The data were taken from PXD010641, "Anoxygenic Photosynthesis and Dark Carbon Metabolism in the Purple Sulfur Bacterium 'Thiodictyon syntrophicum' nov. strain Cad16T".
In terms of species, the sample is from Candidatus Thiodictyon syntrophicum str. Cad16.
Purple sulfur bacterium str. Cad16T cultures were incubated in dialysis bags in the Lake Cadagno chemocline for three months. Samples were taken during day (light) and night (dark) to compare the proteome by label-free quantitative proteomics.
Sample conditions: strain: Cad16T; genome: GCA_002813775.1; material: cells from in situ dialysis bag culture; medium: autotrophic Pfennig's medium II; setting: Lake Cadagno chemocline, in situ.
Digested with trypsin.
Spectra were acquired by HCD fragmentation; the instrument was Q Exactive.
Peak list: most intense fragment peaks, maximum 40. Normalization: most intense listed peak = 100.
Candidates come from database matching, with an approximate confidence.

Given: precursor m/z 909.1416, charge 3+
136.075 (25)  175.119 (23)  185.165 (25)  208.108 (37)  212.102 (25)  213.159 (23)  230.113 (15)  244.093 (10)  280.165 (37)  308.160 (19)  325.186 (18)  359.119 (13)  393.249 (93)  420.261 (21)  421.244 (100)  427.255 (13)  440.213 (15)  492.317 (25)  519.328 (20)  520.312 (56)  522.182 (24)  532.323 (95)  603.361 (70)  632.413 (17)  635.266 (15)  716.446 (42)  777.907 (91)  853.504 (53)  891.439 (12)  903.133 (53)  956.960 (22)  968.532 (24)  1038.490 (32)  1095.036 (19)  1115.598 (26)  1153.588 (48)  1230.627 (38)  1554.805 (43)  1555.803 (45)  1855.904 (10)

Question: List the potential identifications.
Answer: QPVLVIYDQDPNIDFDHLAPFLR 0.99

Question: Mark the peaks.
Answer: 136.08 imm(Y) | 175.12 y1 | 185.17 int VL-CO | 208.11 b2-H2O | 212.10 int PN | 213.16 int VL | 244.09 int DQ | 308.16 b3-NH3 | 325.19 b3 | 359.12 int DQD | 420.26 b4-H2O | 421.24 b4-NH3 | 427.26 y7^2 | 440.21 int DPNI | 519.33 b5-H2O | 520.31 b5-NH3 | 522.18 int YDQD | 532.32 y4 | 603.36 y5 | 632.41 b6-H2O | 716.45 y6 | 777.91 y13^2 | 853.50 y7 | 903.13 prec-H2O^3 | 956.96 y16^2 | 968.53 y8 | 1038.49 y17^2 | 1095.04 y18^2 | 1115.60 y9 | 1153.59 b10-H2O | 1230.63 y10 | 1554.81 y13 | 1555.80 y13 isotope

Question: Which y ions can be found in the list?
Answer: y1, y4, y5, y6, y7, y8, y9, y10, y13, y16, y17 and y18.

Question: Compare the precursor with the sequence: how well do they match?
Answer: The m/z should be 909.1377 in theory, so the error is +4.3 ppm.